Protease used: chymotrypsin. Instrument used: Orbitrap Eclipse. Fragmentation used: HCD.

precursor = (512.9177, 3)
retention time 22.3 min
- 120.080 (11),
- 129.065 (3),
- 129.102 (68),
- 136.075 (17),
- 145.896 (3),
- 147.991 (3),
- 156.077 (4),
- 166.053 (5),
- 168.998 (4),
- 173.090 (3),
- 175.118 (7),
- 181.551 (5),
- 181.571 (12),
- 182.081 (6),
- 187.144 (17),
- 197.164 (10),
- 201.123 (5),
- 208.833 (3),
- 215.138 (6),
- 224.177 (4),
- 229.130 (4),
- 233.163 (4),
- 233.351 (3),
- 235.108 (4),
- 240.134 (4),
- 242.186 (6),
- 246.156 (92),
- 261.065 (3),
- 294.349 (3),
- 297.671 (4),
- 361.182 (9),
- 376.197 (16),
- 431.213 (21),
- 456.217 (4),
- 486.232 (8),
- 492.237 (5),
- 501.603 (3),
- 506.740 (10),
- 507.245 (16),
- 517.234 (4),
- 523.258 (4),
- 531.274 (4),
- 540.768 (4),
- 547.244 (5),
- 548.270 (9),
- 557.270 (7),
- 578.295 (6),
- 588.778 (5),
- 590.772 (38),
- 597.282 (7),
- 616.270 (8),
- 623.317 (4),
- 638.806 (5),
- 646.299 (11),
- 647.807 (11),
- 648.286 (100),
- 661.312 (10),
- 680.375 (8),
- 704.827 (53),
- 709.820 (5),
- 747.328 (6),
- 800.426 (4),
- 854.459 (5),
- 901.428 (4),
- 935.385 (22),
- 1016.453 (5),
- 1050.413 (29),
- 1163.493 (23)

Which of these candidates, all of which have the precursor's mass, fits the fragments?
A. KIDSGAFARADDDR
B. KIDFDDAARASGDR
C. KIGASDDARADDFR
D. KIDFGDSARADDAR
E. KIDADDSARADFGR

Answer: D, KIDFGDSARADDAR. Per candidate, the matched b and y ions number 7 for A, 6 for B, 4 for C, 13 for D and 5 for E.

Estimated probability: 0.99
Labelled peaks: 175.118 (y1) | 246.156 (y2) | 361.182 (y3) | 547.244 (y5) | 431.213 (y8++) | 517.234 (y10++) | 590.772 (y11++) | 648.286 (y12++) | 704.827 (y13++) | 242.186 (b2) | 531.274 (b10++) | 588.778 (b11++) | 646.299 (b12++) | 229.130 (y2-NH3) | 1016.453 (y10-NH3) | 1163.493 (y11-NH3) | 224.177 (b2-H2O) | 507.245 (p-NH3+++) | 120.080 (imm(F))